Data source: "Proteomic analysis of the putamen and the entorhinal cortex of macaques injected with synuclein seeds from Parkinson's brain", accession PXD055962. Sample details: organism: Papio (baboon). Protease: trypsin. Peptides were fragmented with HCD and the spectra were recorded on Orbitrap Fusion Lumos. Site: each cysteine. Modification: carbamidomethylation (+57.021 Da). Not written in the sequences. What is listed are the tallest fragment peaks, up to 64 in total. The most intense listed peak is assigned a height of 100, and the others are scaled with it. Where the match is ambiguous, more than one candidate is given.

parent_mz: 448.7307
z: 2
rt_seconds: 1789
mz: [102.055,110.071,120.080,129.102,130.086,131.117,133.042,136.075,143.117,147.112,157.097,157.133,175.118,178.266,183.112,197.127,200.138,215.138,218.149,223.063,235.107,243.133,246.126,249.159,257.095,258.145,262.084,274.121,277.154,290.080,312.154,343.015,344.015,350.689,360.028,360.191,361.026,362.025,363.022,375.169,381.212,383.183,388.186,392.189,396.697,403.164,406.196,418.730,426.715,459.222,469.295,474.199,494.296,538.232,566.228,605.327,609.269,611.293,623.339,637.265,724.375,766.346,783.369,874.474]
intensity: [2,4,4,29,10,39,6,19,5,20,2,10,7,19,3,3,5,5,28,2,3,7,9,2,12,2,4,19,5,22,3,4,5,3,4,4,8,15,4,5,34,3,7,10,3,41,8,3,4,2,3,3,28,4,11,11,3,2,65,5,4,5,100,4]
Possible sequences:
1. ICELYAK 50%
2. LCELYAK 50%
Neutral mass: 895.447 Da
Assigned peaks (top candidate):
y6: 783.37
y5: 623.34
b3: 403.16
y3: 381.21
y1-18: 129.10
y4: 494.30
y2: 218.15
internal CE: 290.08
y1: 147.11
b2: 274.12
immonium Y: 136.08
y5-18: 605.33
internal CELY: 566.23
y6^2+: 392.19
y1-17: 130.09
a2: 246.13
internal ELY: 406.20
internal EL: 243.13
internal ELY-18: 388.19
immonium C(cam): 133.04
internal EL-28: 215.14
y6-17: 766.35
a3: 375.17
y2-18: 200.14
internal LY: 277.15
internal CE-28: 262.08
internal YA: 235.11
y6-18^2+: 383.18
internal LY-28: 249.16
immonium E: 102.06